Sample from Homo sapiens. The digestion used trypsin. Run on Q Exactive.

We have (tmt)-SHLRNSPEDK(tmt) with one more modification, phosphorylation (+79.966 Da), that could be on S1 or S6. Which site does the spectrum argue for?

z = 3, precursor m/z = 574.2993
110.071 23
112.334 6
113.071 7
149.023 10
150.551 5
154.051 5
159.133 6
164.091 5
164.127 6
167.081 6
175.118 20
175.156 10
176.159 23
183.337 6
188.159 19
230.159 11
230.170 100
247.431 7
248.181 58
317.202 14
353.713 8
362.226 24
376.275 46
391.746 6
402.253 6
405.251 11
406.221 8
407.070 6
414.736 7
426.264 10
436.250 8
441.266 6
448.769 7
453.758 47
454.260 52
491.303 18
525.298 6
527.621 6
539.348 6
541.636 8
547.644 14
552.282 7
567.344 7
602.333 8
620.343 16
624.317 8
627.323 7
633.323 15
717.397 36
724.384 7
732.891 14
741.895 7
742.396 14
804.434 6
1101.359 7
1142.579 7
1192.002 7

Checked against b1 at 317.202, b4++ at 362.226 and b2 at 454.260: S6 fits, no fit for S1. The modification is on S6: (tmt)-SHLRNS(ph)PEDK(tmt).

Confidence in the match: 99%
Interpreted peaks: {"230.170": "cleaved tag", "454.260": "b2", "453.758": "b6-H3PO4++", "376.275": "y1", "717.397": "y4", "362.226": "b4++", "110.071": "H immonium", "491.303": "y2", "620.343": "y3", "317.202": "b1", "426.264": "a2", "436.250": "b2-H2O", "541.636": "precursor-H3PO4+++", "602.333": "y3-H2O", "624.317": "b9-H3PO4++", "353.713": "b4-NH3++", "567.344": "b3", "539.348": "a3"}